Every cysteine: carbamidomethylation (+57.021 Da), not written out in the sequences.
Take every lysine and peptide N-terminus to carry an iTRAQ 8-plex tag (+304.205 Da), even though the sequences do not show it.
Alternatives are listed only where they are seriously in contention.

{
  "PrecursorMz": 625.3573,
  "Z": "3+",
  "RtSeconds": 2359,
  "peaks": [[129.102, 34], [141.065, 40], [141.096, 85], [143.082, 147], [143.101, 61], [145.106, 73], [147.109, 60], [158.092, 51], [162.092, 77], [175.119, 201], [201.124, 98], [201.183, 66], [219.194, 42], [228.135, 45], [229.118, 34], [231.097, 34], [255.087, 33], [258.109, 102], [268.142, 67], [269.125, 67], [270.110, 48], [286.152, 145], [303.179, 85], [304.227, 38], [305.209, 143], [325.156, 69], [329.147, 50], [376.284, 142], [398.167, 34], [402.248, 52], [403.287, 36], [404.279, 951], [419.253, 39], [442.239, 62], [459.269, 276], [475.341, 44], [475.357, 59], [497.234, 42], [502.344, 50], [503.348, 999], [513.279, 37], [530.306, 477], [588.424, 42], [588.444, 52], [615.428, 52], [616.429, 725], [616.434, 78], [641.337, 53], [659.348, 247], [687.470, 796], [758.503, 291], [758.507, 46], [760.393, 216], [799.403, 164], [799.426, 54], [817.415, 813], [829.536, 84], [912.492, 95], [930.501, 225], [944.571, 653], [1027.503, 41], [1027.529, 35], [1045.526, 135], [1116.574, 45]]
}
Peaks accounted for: 143.08: int. AA; 158.09: y1-17; 175.12: y1; 201.12: int. DL-28; 228.14: int. VQ; 229.12: int. DL; 231.10: int. TE; 258.11: int. AAD; 286.15: y2-17; 303.18: y2; 329.15: int. AAAD; 376.28: a1; 402.25: y3; 404.28: b1; 442.24: y4-17; 459.27: y4; 475.36: a2; 503.35: b2; 513.28: y5-17; 530.31: y5; 588.44: a3; 616.43: b3; 641.34: y6-18; 659.35: y6; 687.47: b4; 758.51: b5; 760.39: y7; 799.40: y8-18; 817.42: y8; 829.54: b6; 912.49: y9-18; 930.50: y9; 944.57: b7; 1027.53: y10-18; 1045.53: y10; 1116.57: y11
Best match: VVLAAADLGTEAGVQR
Confidence in the match: 0.99
Modifications: only the fixed ones
Chemical formula: C74[13C]7H140N23[15N]O26
Calculated mass: 1873.0576 Da
Matched intensity: 76%
Backbone bonds with an ion: 15 of 15
From protein: Sepiapterin reductase (Spr, Q64105)
Location: 64-79
Species: Mus musculus
Observed mass: 1873.050 Da
Order not shown by the fragments: none

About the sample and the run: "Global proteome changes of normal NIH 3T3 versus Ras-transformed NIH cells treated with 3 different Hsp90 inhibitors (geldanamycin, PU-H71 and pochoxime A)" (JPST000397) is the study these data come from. The sample was taken from Mus musculus. Conditions of this sample: material: cultured fibroblast cells; time: 24 h treatment; medium: DMEM with 10% fetal bovine serum; mixed in run: normal NIH-3T3 and Ras-transformed NIH-3T3 cells treated with vehicle (DMSO), geldanamycin, PU-H71 or pochoxime A. Proteins were subjected to digestion with trypsin. Data acquired on TripleTOF 5600.